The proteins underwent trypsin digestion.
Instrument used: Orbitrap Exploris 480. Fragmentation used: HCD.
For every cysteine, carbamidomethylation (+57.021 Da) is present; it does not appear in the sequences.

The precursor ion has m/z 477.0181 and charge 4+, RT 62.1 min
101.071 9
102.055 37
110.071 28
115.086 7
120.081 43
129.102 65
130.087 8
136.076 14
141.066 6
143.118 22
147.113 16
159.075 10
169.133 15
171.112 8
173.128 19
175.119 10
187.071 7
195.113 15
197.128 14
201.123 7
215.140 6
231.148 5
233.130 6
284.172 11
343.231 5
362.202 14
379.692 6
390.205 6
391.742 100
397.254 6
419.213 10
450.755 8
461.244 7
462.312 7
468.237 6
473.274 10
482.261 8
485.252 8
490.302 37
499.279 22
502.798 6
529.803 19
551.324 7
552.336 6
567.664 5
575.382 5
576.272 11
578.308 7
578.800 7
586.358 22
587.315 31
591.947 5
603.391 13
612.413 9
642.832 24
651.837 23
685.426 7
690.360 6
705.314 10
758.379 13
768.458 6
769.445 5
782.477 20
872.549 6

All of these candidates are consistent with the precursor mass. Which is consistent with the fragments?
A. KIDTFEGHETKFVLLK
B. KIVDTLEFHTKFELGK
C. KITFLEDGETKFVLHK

KITFLEDGETKFVLHK, choice C. For the b and y ions, the match counts are 1 for A, 1 for B and 11 for C.

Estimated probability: 0.99
Interpreted peaks: 129.10 = y_1-H2O, 120.08 = F immonium, 102.06 = E immonium, 490.30 = b_4, 587.32 = y_10(2+), 110.07 = H immonium, 642.83 = y_11-H2O(2+), 651.84 = y_11(2+), 586.36 = b_5-NH3, 529.80 = y_9(2+), 147.11 = y_1, 603.39 = b_5, 284.17 = y_2, 473.27 = b_4-NH3, 130.09 = y_1-NH3, 578.31 = y_10-H2O(2+), 578.80 = y_10-NH3(2+), 397.25 = y_3, 215.14 = y_5(3+), 872.55 = y_7, 390.21 = int FLE, 343.23 = b_3